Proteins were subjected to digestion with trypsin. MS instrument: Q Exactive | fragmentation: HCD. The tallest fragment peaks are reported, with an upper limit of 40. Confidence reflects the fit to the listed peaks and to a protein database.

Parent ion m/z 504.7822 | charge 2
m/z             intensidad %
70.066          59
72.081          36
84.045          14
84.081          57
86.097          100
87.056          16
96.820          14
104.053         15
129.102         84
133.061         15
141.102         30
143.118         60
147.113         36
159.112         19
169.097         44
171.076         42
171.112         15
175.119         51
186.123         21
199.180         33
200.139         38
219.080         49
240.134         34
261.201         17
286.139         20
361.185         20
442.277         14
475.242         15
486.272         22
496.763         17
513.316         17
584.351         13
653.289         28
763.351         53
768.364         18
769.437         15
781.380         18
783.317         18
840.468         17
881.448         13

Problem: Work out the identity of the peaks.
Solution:
70.07 Imm-P
72.08 Imm-V
87.06 Imm-N
141.10 a(2)+
169.10 b(2)+
175.12 y(1)+
240.13 b(3)+
442.28 y(4)+
513.32 y(5)+
584.35 y(6)+
769.44 y(8)+
840.47 y(9)+

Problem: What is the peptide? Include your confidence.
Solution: PAAANAAPVAR
Certainty: almost certain, 99%
Other contenders: none found

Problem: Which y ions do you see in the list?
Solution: y1, y4, y5, y6, y8 and y9.

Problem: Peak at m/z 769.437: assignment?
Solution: The ion y(8)+ accounts for m/z 769.437: the last 8 residues (ANAAPVAR), charge 1+.

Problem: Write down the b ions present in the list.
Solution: b2 and b3.

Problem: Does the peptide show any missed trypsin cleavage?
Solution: Missed sites: 0.